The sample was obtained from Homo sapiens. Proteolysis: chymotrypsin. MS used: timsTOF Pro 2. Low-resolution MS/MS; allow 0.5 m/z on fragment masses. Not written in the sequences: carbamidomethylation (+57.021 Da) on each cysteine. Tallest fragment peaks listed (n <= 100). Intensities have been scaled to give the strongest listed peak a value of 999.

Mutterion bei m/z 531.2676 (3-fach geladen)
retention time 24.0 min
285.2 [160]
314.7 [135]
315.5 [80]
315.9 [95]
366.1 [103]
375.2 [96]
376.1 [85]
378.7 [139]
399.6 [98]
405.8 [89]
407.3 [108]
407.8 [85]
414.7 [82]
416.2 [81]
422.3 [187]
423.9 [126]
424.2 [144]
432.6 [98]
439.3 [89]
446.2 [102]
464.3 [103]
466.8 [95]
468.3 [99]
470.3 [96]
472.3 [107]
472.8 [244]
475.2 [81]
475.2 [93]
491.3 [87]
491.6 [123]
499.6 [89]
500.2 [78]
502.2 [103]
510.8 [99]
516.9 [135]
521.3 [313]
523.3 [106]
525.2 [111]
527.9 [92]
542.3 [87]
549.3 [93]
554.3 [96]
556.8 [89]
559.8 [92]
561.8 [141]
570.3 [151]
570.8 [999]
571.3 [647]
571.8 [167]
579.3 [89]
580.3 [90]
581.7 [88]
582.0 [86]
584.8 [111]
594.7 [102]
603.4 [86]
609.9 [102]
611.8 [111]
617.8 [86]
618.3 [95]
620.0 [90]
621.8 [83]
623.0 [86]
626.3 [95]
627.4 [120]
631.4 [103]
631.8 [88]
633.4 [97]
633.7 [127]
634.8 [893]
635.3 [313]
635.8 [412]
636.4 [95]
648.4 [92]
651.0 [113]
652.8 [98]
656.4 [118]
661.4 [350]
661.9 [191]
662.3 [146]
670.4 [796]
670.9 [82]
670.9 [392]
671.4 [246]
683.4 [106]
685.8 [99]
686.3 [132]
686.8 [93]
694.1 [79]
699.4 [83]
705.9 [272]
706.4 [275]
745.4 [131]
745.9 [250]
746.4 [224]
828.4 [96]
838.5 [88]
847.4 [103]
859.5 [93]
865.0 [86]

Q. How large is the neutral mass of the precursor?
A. 1590.781 Da, where the mass equals 3 times (m/z − 1.00728).

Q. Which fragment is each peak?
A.
648.4	y(6)
745.4	y(7) +P
285.2	b(2) +HF
470.3	b(4) +GK
746.4	b(6) +EF
847.4	b(7) +T
472.8	b(8)^2+ +P
521.3	b(9)^2+ +P
570.8	b(10)^2+ +V
634.8	b(11)^2+ +Q
670.4	b(12)^2+ +A
661.4	b(12)-H2O^2+

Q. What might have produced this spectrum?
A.
1. HFGKEFTPPVQAAY (confidence 0.99)

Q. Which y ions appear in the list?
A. y6 and y7.

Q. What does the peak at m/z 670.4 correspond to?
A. Peak at m/z 670.4, assigned b(12)^2+: the first 12 residues (HFGKEFTPPVQA), charge 2+.

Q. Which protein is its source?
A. Hemoglobin subunit beta (HBB, P68871), residues 118 to 131.